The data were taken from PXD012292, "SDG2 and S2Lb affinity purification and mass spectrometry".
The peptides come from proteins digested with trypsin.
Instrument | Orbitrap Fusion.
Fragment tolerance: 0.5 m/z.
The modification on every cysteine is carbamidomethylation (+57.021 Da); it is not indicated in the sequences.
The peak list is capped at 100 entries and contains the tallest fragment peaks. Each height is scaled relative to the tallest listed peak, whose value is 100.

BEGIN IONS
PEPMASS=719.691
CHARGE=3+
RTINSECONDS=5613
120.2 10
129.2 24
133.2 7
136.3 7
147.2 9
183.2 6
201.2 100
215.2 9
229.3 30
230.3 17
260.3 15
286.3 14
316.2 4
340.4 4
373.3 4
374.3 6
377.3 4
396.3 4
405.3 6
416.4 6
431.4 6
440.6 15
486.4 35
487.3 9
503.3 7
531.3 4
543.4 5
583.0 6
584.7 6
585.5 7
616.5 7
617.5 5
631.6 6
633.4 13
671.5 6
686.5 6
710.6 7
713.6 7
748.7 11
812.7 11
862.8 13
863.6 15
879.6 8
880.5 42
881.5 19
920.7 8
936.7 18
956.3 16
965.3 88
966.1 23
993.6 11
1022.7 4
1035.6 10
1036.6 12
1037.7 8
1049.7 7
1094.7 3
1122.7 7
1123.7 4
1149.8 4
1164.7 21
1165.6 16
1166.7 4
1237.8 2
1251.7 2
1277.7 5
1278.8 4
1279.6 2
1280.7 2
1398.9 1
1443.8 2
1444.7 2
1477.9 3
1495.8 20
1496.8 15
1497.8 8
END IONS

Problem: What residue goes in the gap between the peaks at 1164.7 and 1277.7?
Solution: It works out to 113.0, which fits leucine or isoleucine (L/I) (residue mass 113.1).

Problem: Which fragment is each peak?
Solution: 120.2 imm(F) | 129.2 y1-H2O | 147.2 y1 | 201.2 a2 | 229.3 b2 | 260.3 y2 | 286.3 b3 | 405.3 a4 | 486.4 y4 | 487.3 y4 13C | 583.0 b10^2 | 616.5 y5-NH3 | 633.4 y5 | 748.7 y12^2 | 812.7 y13^2 | 880.5 y7 | 881.5 y7 13C | 936.7 y15^2 | 956.3 y16-H2O^2 | 965.3 y16^2 | 993.6 y8 | 1035.6 b9 | 1122.7 y9 | 1123.7 y9 13C | 1164.7 b10 | 1165.6 b10 13C | 1251.7 y10 | 1277.7 b11 | 1278.8 b11 13C | 1398.9 y11 | 1477.9 y12-H2O | 1495.8 y12 | 1496.8 y12 13C

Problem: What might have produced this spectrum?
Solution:
#1 DLGFTKPFEELCSFPELK (prob. 99%)

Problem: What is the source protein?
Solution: Long chain acyl-CoA synthetase 1 (LACS1, O22898), residues 573 to 590.

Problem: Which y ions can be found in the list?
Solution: y1, y2, y4, y5, y7, y8, y9, y10, y11, y12, y13, y15 and y16.